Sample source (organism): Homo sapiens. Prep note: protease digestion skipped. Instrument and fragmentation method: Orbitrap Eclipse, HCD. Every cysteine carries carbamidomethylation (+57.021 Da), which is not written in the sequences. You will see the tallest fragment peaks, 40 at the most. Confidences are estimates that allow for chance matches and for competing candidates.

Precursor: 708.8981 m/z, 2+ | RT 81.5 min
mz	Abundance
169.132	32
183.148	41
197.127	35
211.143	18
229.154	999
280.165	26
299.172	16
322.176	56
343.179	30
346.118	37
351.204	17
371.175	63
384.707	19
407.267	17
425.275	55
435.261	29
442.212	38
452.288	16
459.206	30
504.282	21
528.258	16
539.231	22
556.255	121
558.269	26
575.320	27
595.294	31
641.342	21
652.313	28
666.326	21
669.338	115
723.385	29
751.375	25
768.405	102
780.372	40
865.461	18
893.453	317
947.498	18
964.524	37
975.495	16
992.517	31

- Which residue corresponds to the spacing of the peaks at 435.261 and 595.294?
  Here the gap is 160.033, a match for cysteine (C) with carbamidomethylation with its residue mass of 160.031.

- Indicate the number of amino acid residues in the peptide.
  It has 13 residues.

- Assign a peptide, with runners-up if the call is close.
  (pyro)-QIPLCANLVPVPI (0.99)

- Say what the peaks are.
  197.127 a2, 211.143 y2-H2O, 229.154 y2, 299.172 internal ANL, 322.176 b3, 346.118 internal CAN, 371.175 internal PLC, 407.267 y4-H2O, 425.275 y4, 435.261 b4, 442.212 internal PLCA, 556.255 internal PLCAN, 595.294 b5, 666.326 b6, 669.338 internal PLCANL, 780.372 b7, 865.461 a8, 893.453 b8, 964.524 a9, 975.495 b9-NH3, 992.517 b9

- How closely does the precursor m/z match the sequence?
  Computed m/z 708.8996, giving -2.1 ppm error.

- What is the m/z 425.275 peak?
  Assignment for m/z 425.275: y4, i.e. the last 4 residues (PVPI), charge 1+.